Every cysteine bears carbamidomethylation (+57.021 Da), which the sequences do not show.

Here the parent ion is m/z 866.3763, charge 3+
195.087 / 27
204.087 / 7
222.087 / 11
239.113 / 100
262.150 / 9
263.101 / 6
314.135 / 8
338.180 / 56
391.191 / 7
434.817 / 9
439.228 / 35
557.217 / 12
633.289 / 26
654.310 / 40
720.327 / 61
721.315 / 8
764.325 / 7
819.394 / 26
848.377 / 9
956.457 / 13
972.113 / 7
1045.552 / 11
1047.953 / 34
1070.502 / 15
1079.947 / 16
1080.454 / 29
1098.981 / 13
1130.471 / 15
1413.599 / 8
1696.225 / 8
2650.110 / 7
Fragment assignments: 239.113 [b2]; 262.150 [y2]; 338.180 [b3]; 391.191 [y3]; 439.228 [b4]; 633.289 [y6]; 720.327 [y7]; 764.325 [b13(2+)]; 819.394 [y8]; 956.457 [y9]; 1047.953 [y19-CH4SO(2+)]; 1070.502 [y10]; 1079.947 [y19(2+)]; 1080.454 [y19(2+)+i]; 1130.471 [y20(2+)]
Top hit: THVTPM(ox)DEEENEVNHVSGGQESR
Certainty: 90%
Could also be: none
Calculated mass: 2596.1096 Da
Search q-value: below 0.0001
Organism: Mus musculus

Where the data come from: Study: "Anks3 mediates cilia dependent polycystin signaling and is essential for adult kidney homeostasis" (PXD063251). The sample is from Mus musculus. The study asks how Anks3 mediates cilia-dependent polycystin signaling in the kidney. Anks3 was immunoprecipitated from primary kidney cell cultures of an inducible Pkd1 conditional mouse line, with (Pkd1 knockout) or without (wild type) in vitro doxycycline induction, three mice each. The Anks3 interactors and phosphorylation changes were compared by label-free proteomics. Conditions of this sample: strain: Pkd1 flox/flox; Pax8rtTA; TetOCre; material: primary kidney cell culture; extract: anti-Anks3 immunoprecipitate, 75 kDa gel band. Proteins were proteolysed with trypsin. Mass spectrometer used: Q Exactive Plus.